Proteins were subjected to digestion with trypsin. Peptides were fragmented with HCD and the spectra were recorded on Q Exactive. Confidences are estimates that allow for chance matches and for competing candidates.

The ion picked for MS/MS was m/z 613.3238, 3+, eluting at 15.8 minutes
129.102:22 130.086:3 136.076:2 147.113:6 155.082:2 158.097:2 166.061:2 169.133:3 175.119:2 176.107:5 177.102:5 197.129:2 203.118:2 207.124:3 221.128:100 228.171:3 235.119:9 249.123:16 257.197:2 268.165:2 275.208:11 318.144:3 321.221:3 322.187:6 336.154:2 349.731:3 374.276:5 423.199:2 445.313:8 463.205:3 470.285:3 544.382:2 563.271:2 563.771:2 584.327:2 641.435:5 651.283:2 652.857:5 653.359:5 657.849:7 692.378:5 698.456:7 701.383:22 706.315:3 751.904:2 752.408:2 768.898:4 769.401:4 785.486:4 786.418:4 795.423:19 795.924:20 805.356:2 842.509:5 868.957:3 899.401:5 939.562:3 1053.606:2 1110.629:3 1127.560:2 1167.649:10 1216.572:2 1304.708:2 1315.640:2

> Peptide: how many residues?
Its length is 20 residues.

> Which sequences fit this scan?
#1 TFSTPHGGGGPGSGPVAVKK 99%

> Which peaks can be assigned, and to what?
221.128 is a2, 129.102 is y1-H2O, 701.383 is y16²⁺, 795.924 is y18²⁺ M+1, 795.423 is y18²⁺, 249.123 is b2, 275.208 is y2, 1167.649 is y14, 235.119 is int PH, 445.313 is y4, 698.456 is y7, 147.113 is y1, 842.509 is y9, 653.359 is y15²⁺ M+1, 641.435 is y6, 652.857 is y15²⁺, 899.401 is b10, 374.276 is y3, 692.378 is y16-H2O²⁺, 785.486 is y8, 786.418 is y18-H2O²⁺, 169.133 is int PV-CO, 207.124 is int PH-CO, 1110.629 is y13, 130.086 is y1-NH3, 470.285 is y10²⁺, 228.171 is int VK, 868.957 is y19²⁺, 321.221 is y6²⁺, 349.731 is y7²⁺, 318.144 is b3-H2O, 939.562 is y10, 463.205 is int PHGGGG, 268.165 is int PVA, 423.199 is int STPH, 752.408 is y17²⁺ M+1, 1304.708 is y15, 336.154 is b3, 584.327 is y14²⁺, 257.197 is y2-H2O, 155.082 is int GP, 544.382 is y5, 751.904 is y17²⁺, 197.129 is int PV, 1053.606 is y12

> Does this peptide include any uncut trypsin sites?
The count is 1, after K19.

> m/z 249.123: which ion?
m/z 249.123, ion b2, the first 2 residues (TF), charge 1+.

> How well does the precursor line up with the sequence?
From the calculated m/z, 613.3234, an error of +0.7 ppm follows.

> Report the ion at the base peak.
The ion observed at m/z 221.128 is a2. It represents the first 2 residues (TF), charge 1+, minus CO.